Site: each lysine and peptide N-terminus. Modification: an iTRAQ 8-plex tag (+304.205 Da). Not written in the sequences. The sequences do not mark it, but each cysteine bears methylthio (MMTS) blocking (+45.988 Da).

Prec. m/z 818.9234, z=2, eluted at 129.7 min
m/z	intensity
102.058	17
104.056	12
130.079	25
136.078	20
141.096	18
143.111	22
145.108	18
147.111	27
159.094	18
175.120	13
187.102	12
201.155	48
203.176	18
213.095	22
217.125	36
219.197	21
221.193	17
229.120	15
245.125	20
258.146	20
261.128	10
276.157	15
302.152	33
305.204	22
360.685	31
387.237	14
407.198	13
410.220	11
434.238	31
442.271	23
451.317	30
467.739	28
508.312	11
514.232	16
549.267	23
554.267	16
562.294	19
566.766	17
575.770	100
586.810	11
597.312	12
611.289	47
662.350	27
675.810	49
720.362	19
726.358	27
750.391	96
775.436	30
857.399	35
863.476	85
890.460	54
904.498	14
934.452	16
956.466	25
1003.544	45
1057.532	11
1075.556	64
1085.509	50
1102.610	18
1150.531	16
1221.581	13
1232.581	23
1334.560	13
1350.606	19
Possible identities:
#1 GTATDIPDPFGIE - 55%
Neutral mass: 1635.832 Da
Peak labels: [(562.294, "y5"), (750.391, "b5"), (863.476, "b6"), (1057.532, "b8-H2O"), (1075.556, "b8"), (1085.509, "y10-H2O")]

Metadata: The study covers Lupinus albus and Lupinus mutabilis. Conditions of this sample: material: embryonic axes; time: 96 h in vitro culture; medium: Heller medium. Proteolysis: trypsin. Spectra from Q Exactive.